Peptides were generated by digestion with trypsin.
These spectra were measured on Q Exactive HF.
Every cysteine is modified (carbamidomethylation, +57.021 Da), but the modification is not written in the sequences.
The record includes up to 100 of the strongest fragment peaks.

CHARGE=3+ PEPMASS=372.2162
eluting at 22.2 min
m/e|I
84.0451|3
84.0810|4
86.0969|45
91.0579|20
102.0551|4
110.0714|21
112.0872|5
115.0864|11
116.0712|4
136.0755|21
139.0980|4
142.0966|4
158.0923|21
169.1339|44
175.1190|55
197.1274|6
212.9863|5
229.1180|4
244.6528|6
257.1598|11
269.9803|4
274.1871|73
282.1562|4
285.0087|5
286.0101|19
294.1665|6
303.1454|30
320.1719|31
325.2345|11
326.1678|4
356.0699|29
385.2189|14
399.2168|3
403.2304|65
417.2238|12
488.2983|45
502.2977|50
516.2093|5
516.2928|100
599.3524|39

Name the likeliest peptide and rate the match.
YRPVPVEVR
Estimated confidence: 99%

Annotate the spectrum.
84.0451 (imm E-H2O); 102.0551 (imm E); 112.0872 (imm R-NH3); 136.0755 (imm Y); 158.0923 (y1-NH3); 169.1339 (internal PV-CO); 175.1190 (y1); 197.1274 (internal PV); 229.1180 (internal VE); 257.1598 (y2-NH3); 274.1871 (y2); 303.1454 (b2-NH3); 320.1719 (b2); 385.2189 (y3-H2O); 399.2168 (b3-H2O); 403.2304 (y3); 417.2238 (b3); 488.2983 (a4); 502.2977 (y4); 516.2928 (b4); 599.3524 (y5)

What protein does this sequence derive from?
L-glutamate gamma-semialdehyde dehydrogenase (MLI01_22830, A0A4Y4B6J0, Microbacterium maritypicum), residues 1063 to 1071 (not unique: other genes encoding it, 3).

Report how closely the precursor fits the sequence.
We calculate m/z 372.2171, so the error is -2.4 ppm.

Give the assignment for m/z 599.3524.
m/z 599.3524 is labelled y5, which refers to the last 5 residues (PVEVR), charge 1+.